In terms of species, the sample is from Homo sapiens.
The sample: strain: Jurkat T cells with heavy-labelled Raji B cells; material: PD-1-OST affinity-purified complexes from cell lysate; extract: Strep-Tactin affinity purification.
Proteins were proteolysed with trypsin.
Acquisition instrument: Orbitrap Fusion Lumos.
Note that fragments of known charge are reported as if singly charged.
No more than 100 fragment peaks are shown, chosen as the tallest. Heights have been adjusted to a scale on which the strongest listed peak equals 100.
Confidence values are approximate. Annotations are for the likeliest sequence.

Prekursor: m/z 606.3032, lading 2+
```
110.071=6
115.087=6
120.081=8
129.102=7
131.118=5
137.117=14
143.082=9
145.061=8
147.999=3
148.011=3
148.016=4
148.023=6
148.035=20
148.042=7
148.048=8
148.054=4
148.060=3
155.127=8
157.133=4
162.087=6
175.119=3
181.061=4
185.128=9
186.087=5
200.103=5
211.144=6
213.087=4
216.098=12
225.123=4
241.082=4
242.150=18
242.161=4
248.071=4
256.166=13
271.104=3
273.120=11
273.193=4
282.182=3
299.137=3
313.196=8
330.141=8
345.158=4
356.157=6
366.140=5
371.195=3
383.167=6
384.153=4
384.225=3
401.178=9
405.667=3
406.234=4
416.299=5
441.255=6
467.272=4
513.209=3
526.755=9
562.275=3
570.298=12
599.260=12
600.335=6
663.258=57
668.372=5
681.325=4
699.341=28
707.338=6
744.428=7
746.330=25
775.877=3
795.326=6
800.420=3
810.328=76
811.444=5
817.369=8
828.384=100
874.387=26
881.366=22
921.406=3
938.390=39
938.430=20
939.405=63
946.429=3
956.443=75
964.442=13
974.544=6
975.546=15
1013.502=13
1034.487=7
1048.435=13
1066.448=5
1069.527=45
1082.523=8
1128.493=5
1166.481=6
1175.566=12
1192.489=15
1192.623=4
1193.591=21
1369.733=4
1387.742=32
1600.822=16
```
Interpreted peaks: {"115.087": "a2", "137.117": "y1-H2O", "143.082": "b2", "155.127": "y1", "242.161": "y2", "256.166": "b3", "313.196": "y3", "371.195": "int. LQE", "384.225": "b4", "441.255": "y4", "526.755": "y9-NH3(2+)", "562.275": "y10-NH3(2+)", "570.298": "y5", "681.325": "y6-H2O", "699.341": "y6", "828.384": "y7", "938.430": "y8-H2O", "956.443": "y8", "1069.527": "y9"}
Assignment: AALQEEEQASK(+8), secure, 99%
Molecular formula: C43[13C]6H82N12[15N]2O21 | Theoretical neutral mass: 1210.5921 Da | Mass error: -0.2 ppm | Matched intensity: 31% | Protein match: Kinesin-like protein KIF2A (KIF2A, O00139) | Taxon: Homo sapiens | Precursor neutral mass: 1210.592 Da | Order not fixed by the main ion series: none